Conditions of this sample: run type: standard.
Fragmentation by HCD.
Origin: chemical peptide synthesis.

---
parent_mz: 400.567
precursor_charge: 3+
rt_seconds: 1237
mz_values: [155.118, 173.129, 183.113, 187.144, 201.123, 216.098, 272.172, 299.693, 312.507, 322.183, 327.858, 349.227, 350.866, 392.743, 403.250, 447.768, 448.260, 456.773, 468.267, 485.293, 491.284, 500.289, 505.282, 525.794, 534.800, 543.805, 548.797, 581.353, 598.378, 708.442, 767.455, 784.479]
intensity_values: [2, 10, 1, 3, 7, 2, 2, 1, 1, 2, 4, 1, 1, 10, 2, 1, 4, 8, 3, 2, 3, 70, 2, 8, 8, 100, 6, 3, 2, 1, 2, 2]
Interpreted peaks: 272.172 is y2 | 485.293 is y4 | 598.378 is y5 | 299.693 is y5 2+ | 349.227 is y6 2+ | 784.479 is y7 | 392.743 is y7 2+ | 456.773 is y8 2+ | 500.289 is y9 2+ | 543.805 is y10 2+ | 201.123 is b2 | 468.267 is y4-NH3 | 581.353 is y5-NH3 | 767.455 is y7-NH3 | 447.768 is y8-H2O 2+ | 448.260 is y8-NH3 2+ | 491.284 is y9-H2O 2+ | 534.800 is y10-H2O 2+ | 183.113 is b2-H2O | 173.129 is a2 | 216.098 is internal SQ
Ranked matches:
* LSSQSVIGRPR (prob. 99%)
Modified residues: none
Elemental formula: C50H90N18O16
Theoretical neutral mass: 1198.6782 Da
Matched intensity: 88%
Neutral mass: 1198.679 Da
Order taken from the database: G8-R9, P10-R11